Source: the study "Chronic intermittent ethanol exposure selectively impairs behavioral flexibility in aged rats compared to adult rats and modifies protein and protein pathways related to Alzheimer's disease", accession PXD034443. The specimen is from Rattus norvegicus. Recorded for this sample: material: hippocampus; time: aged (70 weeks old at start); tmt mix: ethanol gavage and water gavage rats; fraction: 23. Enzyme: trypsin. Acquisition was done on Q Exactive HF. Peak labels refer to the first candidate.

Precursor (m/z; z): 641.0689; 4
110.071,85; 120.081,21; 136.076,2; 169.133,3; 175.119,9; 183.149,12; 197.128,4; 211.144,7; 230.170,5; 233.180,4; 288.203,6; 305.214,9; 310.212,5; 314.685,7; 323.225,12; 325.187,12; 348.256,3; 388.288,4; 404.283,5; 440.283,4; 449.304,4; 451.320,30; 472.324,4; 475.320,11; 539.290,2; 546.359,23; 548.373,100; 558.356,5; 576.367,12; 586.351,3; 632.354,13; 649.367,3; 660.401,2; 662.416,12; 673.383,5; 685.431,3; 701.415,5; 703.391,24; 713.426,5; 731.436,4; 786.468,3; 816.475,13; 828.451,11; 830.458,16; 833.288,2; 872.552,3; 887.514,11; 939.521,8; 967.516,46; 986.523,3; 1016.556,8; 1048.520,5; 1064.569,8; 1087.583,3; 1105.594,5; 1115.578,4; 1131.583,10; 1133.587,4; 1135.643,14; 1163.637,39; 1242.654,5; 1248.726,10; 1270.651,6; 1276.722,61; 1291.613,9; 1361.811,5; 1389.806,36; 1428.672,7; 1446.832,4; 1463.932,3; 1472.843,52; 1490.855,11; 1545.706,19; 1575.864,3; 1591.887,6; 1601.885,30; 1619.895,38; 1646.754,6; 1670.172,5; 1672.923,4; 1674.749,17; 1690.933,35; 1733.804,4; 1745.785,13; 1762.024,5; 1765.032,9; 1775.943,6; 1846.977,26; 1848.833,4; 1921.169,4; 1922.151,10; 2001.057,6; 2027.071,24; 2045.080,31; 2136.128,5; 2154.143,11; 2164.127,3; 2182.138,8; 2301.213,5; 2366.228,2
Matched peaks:
* 175.119 = y1 +R
* 288.203 = y2 +L
* 472.324 = y4 +AL
* 632.354 = y5 +C(+57.02)
* 703.391 = y6 +A
* 816.475 = y7 +L
* 887.514 = y8 +A
* 1016.556 = y9 +E
* 1131.583 = y10 +D
* 1291.613 = y11 +C(+57.02)
* 1428.672 = y12 +H
* 1733.804 = y15 +GTF
* 1848.833 = y16 +N(+0.98)
* 475.320 = b2 +(+304.21)-IG
* 576.367 = b3 +T
* 713.426 = b4 +H
* 828.451 = b5 +N(+0.98)
* 986.523 = b7 +GT
* 1133.587 = b8 +F
* 1270.651 = b9 +H
* 1545.706 = b11 +C(+57.02)D
* 1674.749 = b12 +E
* 1745.785 = b13 +A
* 558.356 = b3-H2O
* 1115.578 = b8-H2O
* 548.373 = a3
* 685.431 = a4
* 1105.594 = a8
* 1242.654 = a9
* 1646.754 = a12
* 110.071 = imm. H
* 120.081 = imm. F
* 305.214 = whole tag
Proposed peptide: (+304.21)-IGTHN(+0.98)GTFHC(+57.02)DEALAC(+57.02)ALLR (99%)
Molecular formula: C103[13C]7H174N30[15N]2O34S2
Calculated monoisotopic mass: 2560.2487 Da
Explained intensity: 37%
Bond coverage: 16 of 19
Neutral mass: 2560.246 Da
Order taken from the database: I1-G2, G6-T7, A17-L18